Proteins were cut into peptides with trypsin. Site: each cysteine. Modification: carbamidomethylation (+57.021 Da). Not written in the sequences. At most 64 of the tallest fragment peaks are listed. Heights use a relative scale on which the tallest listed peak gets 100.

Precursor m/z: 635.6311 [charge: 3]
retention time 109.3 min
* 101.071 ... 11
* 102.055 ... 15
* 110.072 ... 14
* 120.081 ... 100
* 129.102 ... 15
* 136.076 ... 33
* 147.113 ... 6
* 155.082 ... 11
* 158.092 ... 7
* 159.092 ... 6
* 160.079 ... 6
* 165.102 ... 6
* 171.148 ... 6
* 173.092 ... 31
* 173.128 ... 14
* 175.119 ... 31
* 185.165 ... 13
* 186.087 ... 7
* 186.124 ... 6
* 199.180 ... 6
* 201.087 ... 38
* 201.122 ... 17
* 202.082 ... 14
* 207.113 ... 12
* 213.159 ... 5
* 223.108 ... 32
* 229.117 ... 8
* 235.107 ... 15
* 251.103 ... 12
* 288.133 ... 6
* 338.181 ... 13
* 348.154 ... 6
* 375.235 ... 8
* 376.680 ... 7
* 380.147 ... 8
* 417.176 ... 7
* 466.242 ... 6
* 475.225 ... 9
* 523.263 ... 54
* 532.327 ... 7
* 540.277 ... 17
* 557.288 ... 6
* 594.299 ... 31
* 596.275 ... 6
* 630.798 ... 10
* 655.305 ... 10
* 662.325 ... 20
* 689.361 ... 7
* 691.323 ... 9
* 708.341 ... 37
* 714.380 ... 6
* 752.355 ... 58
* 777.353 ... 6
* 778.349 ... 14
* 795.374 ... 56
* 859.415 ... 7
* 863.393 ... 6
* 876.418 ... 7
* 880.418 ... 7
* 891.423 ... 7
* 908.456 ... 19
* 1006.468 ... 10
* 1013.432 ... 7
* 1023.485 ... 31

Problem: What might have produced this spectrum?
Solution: AEFSFSNVDLSNAGQYR (99%)

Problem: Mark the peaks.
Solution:
101.071: imm. Q
102.055: imm. E
120.081: imm. F
136.076: imm. Y
158.092: y1-NH3
173.092: a2
173.128: int(LS-CO)
175.119: y1
186.087: int(NA)
201.087: b2
201.122: int(LS)
202.082: int(SN)
207.113: int(FS-CO)
229.117: int(DL)
235.107: int(FS)
338.181: y2
348.154: b3
417.176: b4-H2O
466.242: y3
523.263: y4
594.299: y5
662.325: y12++
708.341: y6
778.349: y7-NH3
795.374: y7
891.423: y8-NH3
908.456: y8
1006.468: y9-NH3
1023.485: y9

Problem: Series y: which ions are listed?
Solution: y1, y2, y3, y4, y5, y6, y7, y8, y9 and y12.